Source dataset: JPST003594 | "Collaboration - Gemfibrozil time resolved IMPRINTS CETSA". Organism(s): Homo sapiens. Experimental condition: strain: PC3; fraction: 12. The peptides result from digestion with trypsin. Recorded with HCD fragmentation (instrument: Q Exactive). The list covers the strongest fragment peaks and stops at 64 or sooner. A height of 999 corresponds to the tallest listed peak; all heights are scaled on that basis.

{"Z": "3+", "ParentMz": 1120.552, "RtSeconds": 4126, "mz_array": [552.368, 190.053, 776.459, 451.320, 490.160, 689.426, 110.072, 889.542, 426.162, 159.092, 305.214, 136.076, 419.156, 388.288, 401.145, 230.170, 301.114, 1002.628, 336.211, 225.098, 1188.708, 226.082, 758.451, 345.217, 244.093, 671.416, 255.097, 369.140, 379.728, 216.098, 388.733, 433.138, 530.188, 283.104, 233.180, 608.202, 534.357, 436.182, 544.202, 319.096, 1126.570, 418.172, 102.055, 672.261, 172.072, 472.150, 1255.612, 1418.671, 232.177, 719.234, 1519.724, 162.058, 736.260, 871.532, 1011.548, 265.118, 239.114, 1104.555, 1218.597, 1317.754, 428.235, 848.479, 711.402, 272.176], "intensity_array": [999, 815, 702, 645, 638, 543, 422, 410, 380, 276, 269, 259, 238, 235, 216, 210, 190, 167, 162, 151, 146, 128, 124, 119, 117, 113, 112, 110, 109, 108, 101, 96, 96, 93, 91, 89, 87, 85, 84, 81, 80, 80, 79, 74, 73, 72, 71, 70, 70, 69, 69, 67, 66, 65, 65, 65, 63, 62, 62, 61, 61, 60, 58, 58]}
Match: [Acetyl]-M[Oxidation]ENGYTYEDYK[TMTpro]NTAEWLLSHTK[TMTpro], almost certain
Monoisotopic mass: 3358.6313 Da
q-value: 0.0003
Organism: Homo sapiens
Measured neutral mass: 3358.634 Da
Stretches of unproven order: Y5-A14
Explained peaks: 451.320 = y1 | 552.368 = y2 | 689.426 = y3 | 345.217 = y3^2+ | 776.459 = y4 | 388.733 = y4^2+ | 889.542 = y5 | 1002.628 = y6 | 1188.708 = y7 | 1317.754 = y8 | 190.053 = b1 | 319.096 = b2 | 433.138 = b3 | 490.160 = b4 | 534.357 = y2-18 | 671.416 = y3-18 | 336.211 = y3-18^2+ | 758.451 = y4-18 | 379.728 = y4-18^2+ | 871.532 = y5-18 | 255.097 = b2-64 | 369.140 = b3-64 | 426.162 = b4-64 | 472.150 = b4-18 | 736.260 = b6-18 | 162.058 = a1 | 172.072 = int NG | 216.098 = int NT | 225.098 = int SH | 226.082 = int EN-18 | 239.114 = int HT | 244.093 = int EN | 265.118 = int YT | 283.104 = int ENG-18 | 301.114 = int ENG | 436.182 = int NGYT | 711.402 = int DYK[TMTpro] | 102.055 = immonium E | 110.072 = immonium H | 136.076 = immonium Y | 159.092 = immonium W | 305.214 = cleaved tag